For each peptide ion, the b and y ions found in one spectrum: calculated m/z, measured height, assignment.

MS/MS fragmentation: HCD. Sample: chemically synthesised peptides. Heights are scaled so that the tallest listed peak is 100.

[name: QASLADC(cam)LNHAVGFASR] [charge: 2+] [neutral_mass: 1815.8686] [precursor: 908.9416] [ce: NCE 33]
m/z, RA, Ion
175.119, 28, y1
200.103, 38, b2
262.151, 14, y2
287.135, 26, b3
333.188, 25, y3
400.219, 5, b4
422.725, 9, y8++
471.256, 4, b5
480.257, 13, y4
536.288, 4, y10++
537.278, 100, y5
586.283, 5, b6
616.304, 23, y11++
636.346, 64, y6
673.817, 10, y12++
707.383, 71, y7
709.336, 15, y13++
765.878, 14, y14++
809.394, 20, y15++
844.442, 62, y8
844.912, 7, y16++
958.485, 61, y9
1071.569, 26, y10
1110.500, 4, b10
1181.537, 5, b11
1231.600, 54, y11
1280.605, 5, b12
1346.627, 66, y12
1417.664, 65, y13
1530.748, 12, y14
1617.780, 25, y15
END

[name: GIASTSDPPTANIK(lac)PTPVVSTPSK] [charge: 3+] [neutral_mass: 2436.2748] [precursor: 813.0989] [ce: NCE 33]
m/z, RA, Ion
147.113, 8, y1
171.113, 19, b2
234.145, 5, y2
242.150, 9, b3
329.182, 10, b4
331.198, 20, y3
407.737, 11, y8++
432.245, 6, y4
458.261, 2, y9++
519.277, 12, y5
606.845, 3, y11++
618.346, 10, y6
632.289, 5, b7
717.414, 2, y7
814.467, 30, y8
903.504, 12, y17++
910.475, 2, b18++
915.515, 4, y9
927.442, 3, b10
998.479, 11, b11
1012.567, 100, y10
1112.522, 13, b12
1212.683, 13, y11
1225.606, 15, b13
1425.722, 3, b14
END

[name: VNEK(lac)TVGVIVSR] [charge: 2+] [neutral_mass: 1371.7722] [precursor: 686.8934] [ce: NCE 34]
m/z, RA, Ion
175.119, 38, y1
214.119, 25, b2
262.151, 12, y2
343.161, 14, b3
361.219, 11, y3
474.303, 23, y4
543.277, 7, b4
573.372, 8, y5
630.393, 67, y6
729.462, 50, y7
830.509, 100, y8
1030.625, 38, y9
1159.668, 30, y10
END

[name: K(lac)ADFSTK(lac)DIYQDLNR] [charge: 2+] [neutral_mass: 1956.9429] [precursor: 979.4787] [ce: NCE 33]
m/z, RA, Ion
175.119, 19, y1
272.160, 34, b2
289.162, 12, y2
387.187, 100, b3
402.246, 33, y3
517.273, 21, y4
534.256, 13, b4
621.288, 5, b5
645.331, 20, y5
722.336, 2, b6
808.395, 56, y6
921.479, 41, y7
1036.506, 52, y8
1236.622, 36, y9
1337.670, 40, y10
1424.702, 54, y11
1571.770, 16, y12
1669.796, 5, b13
1686.797, 21, y13
1757.834, 7, y14
END

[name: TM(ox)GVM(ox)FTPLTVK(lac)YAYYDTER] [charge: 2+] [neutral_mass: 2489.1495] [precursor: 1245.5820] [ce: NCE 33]
m/z, RA, Ion
175.119, 20, y1
249.090, 20, b2
306.112, 23, b3
405.180, 21, b4
405.209, 30, y3
520.236, 10, y4
552.216, 6, b5
683.299, 11, y5
800.332, 6, b7
846.363, 13, y6
917.400, 16, y7
1080.463, 24, y8
1280.579, 26, y9
1379.648, 15, y10
1480.695, 18, y11
1593.780, 5, y12
1690.832, 100, y13
1791.880, 13, y14
1938.948, 6, y15
END

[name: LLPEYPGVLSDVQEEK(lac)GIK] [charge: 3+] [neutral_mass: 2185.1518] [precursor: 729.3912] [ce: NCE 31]
m/z, RA, Ion
147.113, 100, y1
227.175, 43, b2
259.171, 3, y4++
260.197, 7, y2
317.218, 37, y3
452.243, 9, y7++
453.271, 6, b4
501.777, 5, y8++
517.334, 16, y4
646.377, 26, y5
713.387, 21, b6
737.393, 4, y13++
770.408, 6, b7
775.420, 61, y6
785.920, 11, y14++
867.451, 2, y15++
869.477, 19, b8
903.478, 51, y7
980.499, 26, y17++
982.561, 3, b9
1002.547, 11, y8
1117.573, 11, y9
1184.620, 4, b11
1204.606, 25, y10
1283.688, 5, b12
1317.690, 5, y11
1570.832, 12, y14
END

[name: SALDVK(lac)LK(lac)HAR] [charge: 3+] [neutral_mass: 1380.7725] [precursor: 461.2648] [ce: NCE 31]
m/z, RA, Ion
159.076, 84, b2
175.119, 51, y1
246.156, 27, y2
292.169, 2, y4++
348.711, 4, y5++
383.215, 53, y3
400.232, 8, b7++
448.769, 68, y6++
498.303, 46, y7++
500.290, 1, b8++
555.817, 97, y8++
583.331, 41, y4
612.359, 100, y9++
647.878, 9, y10++
696.415, 74, y5
896.531, 41, y6
995.600, 6, y7
1110.627, 3, y8
END

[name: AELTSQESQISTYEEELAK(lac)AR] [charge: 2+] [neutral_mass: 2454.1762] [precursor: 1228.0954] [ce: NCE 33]
m/z, RA, Ion
175.119, 31, y1
201.087, 51, b2
246.156, 24, y2
314.171, 21, b3
415.219, 15, b4
446.272, 18, y3
517.309, 29, y4
630.393, 27, y5
1017.521, 28, y8
1180.584, 27, y9
1281.632, 25, y10
1368.664, 100, y11
1481.748, 37, y12
1696.839, 24, y14
1825.881, 15, y15
END

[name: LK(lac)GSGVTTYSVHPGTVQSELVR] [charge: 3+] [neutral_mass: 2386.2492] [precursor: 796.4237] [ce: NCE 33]
m/z, RA, Ion
175.119, 13, y1
258.145, 5, b5++
274.187, 1, y2
314.207, 26, b2
371.229, 9, b3
387.271, 3, y3
458.261, 2, b4
515.282, 1, b5
516.314, 1, y4
543.301, 8, y10++
611.831, 9, y11++
704.881, 4, y13++
731.405, 4, y6
786.412, 7, y14++
830.473, 2, y7
836.936, 5, y15++
887.460, 18, y16++
931.521, 3, y8
936.994, 4, y17++
965.505, 11, y18++
988.542, 9, y9
1001.000, 1, b19++
1009.021, 9, y19++
1037.532, 56, y20++
1085.595, 100, y10
1137.590, 3, y21++
1222.654, 31, y11
1302.669, 1, b12
1321.722, 6, y12
1408.754, 10, y13
1571.818, 4, y14
1672.865, 3, y15
1773.913, 2, y16
END

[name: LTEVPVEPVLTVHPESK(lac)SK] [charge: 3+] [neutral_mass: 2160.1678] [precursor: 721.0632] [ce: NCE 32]
m/z, RA, Ion
147.113, 51, y1
215.139, 67, b2
234.145, 20, y2
344.182, 96, b3
374.198, 4, y6++
434.261, 1, y3
443.250, 29, b4
492.261, 1, y8++
521.293, 12, y4
540.303, 4, b5
542.785, 2, y9++
599.327, 17, y10++
639.371, 4, b6
650.336, 6, y5
697.388, 44, y12++
747.388, 61, y6
761.909, 28, y13++
768.414, 2, b7
811.443, 11, y14++
859.970, 100, y15++
884.447, 29, y7
909.504, 3, y16++
964.522, 2, b17++
964.535, 2, b9
983.516, 12, y8
1024.549, 2, y18++
1084.563, 32, y9
1197.647, 12, y10
1296.716, 4, y11
1393.769, 55, y12
1522.811, 9, y13
1718.932, 1, y15
END